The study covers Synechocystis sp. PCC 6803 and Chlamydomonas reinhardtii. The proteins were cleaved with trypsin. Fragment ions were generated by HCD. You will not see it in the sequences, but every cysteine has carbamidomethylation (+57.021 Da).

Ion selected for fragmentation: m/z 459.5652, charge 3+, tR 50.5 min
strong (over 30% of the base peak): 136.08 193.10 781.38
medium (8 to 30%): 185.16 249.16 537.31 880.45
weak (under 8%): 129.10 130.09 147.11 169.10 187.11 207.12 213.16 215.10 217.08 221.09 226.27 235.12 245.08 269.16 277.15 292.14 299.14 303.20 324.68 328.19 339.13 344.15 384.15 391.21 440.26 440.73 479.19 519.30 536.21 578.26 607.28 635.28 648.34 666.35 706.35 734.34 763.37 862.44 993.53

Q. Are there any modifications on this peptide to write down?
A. The answer is no.

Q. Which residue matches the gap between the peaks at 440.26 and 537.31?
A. Taking the difference yields 97.05, in agreement with proline (P), residue mass 97.05.

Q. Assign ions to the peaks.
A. 147.11 -> y1, 303.20 -> y3, 440.26 -> y4, 537.31 -> y5, 269.16 -> y5²⁺, 666.35 -> y6, 781.38 -> y7, 880.45 -> y8, 440.73 -> y8²⁺, 993.53 -> y9, 221.09 -> b2, 384.15 -> b3, 129.10 -> y1-H2O, 130.09 -> y1-NH3, 648.34 -> y6-H2O, 324.68 -> y6-H2O²⁺, 763.37 -> y7-H2O, 862.44 -> y8-H2O, 193.10 -> a2, 185.16 -> int(IV-CO), 187.11 -> int(VD-CO), 207.12 -> int(PH-CO), 213.16 -> int(IV), 215.10 -> int(VD), 217.08 -> int(DE-CO), 235.12 -> int(PH), 245.08 -> int(DE), 249.16 -> int(YI-CO), 277.15 -> int(YI), 292.14 -> int(PHG), 328.19 -> int(IVD), 344.15 -> int(VDE), 391.21 -> int(PHGV), 479.19 -> int(DEPH), 136.08 -> Y immonium

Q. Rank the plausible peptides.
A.
1) GYYIVDEPHGVK	near certain

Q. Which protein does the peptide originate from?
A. glutamate--tRNA ligase (CHLRE_11g467547v5, A8JF35, Chlamydomonas reinhardtii), residues 721 to 732.

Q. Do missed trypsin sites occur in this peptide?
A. No, none.

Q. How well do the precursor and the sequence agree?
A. Computed m/z 459.5663, giving -2.5 ppm error.